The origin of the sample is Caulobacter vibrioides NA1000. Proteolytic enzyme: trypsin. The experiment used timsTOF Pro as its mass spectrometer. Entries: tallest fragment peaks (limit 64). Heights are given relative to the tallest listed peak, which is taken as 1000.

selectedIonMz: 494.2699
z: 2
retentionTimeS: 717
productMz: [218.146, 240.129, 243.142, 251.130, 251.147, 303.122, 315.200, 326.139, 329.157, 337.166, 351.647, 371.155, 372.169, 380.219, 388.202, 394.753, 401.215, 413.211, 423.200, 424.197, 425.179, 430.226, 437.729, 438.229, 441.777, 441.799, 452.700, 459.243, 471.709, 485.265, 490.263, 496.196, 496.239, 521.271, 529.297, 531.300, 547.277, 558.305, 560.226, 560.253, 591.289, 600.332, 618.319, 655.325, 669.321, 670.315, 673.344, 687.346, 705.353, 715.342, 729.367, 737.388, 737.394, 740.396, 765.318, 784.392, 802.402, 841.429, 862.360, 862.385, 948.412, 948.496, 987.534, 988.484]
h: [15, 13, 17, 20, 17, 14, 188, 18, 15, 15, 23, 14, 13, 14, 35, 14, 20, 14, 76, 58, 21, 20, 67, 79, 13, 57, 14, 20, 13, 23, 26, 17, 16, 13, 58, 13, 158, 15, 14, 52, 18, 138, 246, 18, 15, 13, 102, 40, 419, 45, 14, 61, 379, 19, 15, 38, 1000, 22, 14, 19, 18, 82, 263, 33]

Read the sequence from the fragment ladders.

Precursor (2+) at m/z 494.2699: neutral mass 986.525 Da.

Start at 19.018 (water plus a proton) and follow the y series from the C-terminus:
y2 218.146: +199.128 = perhaps A + K (order unknown)
y3 315.200: +97.054 = P
y4 430.226: +115.026 = D
y5 529.297: +99.071 = V
y6 600.332: +71.035 = A
y7 737.394: +137.062 = H
Taking the last y ion from MH+ leaves 250.14 = perhaps H + L/I (order unknown)

b ions: N-terminus first, starting mass one proton (1.007):
b2 251.147: +250.140 = perhaps H + L/I (order unknown)
b3 388.202: +137.055 = H
b4 459.243: +71.041 = A
b5 558.305: +99.062 = V
b6 673.344: +115.039 = D
b8 841.429: +168.085 = perhaps A + P (order unknown)
Taking water and the last b ion from MH+ leaves 128.09 = K

Given the precursor mass, the b ion at 841.429 and the y ion at 218.146 break bonds that are 71.04 apart: A

The steps fix [250.140 Da]HAVDPAK, where a mass stands for residues that they leave open.

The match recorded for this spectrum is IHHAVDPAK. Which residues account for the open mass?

- IH: calculated 250.143, observed 250.140
Its calculated mass is 986.530 Da, and the precursor gives 986.525.

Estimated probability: 99%
Ions assigned: 218.15 [y2] | 251.15 [b2] | 315.20 [y3] | 337.17 [b6++] | 388.20 [b3] | 430.23 [y4] | 437.73 [y8++] | 459.24 [b4] | 485.27 [prec-H2O++] | 529.30 [y5] | 558.31 [b5] | 600.33 [y6] | 655.33 [b6-H2O] | 673.34 [b6] | 737.39 [y7] | 841.43 [b8] | 987.53 [prec]